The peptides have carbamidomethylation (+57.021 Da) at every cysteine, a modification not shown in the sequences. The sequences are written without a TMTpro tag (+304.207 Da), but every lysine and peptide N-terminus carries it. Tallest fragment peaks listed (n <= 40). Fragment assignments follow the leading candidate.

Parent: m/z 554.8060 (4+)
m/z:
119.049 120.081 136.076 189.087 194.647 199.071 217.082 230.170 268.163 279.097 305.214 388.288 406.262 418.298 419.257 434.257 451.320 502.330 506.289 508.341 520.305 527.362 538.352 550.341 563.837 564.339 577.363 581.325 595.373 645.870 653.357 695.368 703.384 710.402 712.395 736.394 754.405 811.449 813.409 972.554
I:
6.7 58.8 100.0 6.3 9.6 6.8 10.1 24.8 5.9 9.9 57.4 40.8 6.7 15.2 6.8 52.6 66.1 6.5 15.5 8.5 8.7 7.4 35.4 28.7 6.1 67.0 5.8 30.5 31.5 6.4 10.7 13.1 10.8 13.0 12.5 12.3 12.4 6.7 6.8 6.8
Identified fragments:
y1 451.320
y2 538.352
y3 595.373
y4 710.402
y5 811.449
b1 434.257
b2 581.325
b3 695.368
b4++ 564.339
b5++ 645.870
b6++ 703.384
y3-H2O 577.363
a1 406.262
internal-DT-CO 189.087
internal-DT-H2O 199.071
internal-DT 217.082
internal-YD 279.097
immonium F 120.081
immonium Y 136.076
intact tag 305.214
Candidate: EFNKYDTDGSK (0.99)
Calculated mass: 2215.1942 Da; From protein: Actin-related protein 3 (ACTR3, P61158); Measured neutral mass: 2215.195 Da

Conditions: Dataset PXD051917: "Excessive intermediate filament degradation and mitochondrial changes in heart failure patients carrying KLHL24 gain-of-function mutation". The sample derives from Homo sapiens. The protease here was trypsin. Acquired on Orbitrap Exploris 480 with HCD.